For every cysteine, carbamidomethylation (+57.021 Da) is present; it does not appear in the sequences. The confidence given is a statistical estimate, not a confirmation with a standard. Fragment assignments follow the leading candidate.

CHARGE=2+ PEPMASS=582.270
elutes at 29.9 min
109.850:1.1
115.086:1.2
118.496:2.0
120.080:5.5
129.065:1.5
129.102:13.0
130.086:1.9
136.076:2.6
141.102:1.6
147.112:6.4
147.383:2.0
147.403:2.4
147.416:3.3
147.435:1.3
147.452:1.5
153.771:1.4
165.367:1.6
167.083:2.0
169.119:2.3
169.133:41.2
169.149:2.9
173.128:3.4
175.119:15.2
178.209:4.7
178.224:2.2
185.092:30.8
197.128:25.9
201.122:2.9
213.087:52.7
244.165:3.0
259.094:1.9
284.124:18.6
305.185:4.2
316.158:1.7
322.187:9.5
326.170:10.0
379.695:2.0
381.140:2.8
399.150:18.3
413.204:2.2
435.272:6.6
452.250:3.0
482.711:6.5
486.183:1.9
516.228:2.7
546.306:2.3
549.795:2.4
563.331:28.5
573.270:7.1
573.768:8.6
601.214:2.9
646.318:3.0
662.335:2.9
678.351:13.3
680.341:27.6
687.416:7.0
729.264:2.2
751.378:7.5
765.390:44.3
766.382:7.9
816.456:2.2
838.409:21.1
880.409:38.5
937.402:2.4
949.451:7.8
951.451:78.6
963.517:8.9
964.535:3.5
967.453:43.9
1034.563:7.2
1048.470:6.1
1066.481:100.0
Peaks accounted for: y1 175.119, y2 322.187, y3 435.272, y4 563.331, y5 678.351, y6 765.390, y7 880.409, y8 951.451, y9 1066.481, b2 213.087, b3 284.124, b4 399.150, b5 486.183, b6 601.214, b7 729.264, y4-NH3 546.306, y9-H2O 1048.470, b4-H2O 381.140, a2 185.092, prec-H2O^2 573.270, Imm-F 120.080, prec-H2O^2 iso1 573.768, y6 iso1 766.382
Best match: PDADSDQLFR (secure)
Share of listed intensity explained: 61%
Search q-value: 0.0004

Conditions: Sample conditions: run type: standard; material: synthetic tryptic peptide pool. Instrument = Orbitrap Fusion ETD; fragmentation = HCD. The peptides are synthetic standards.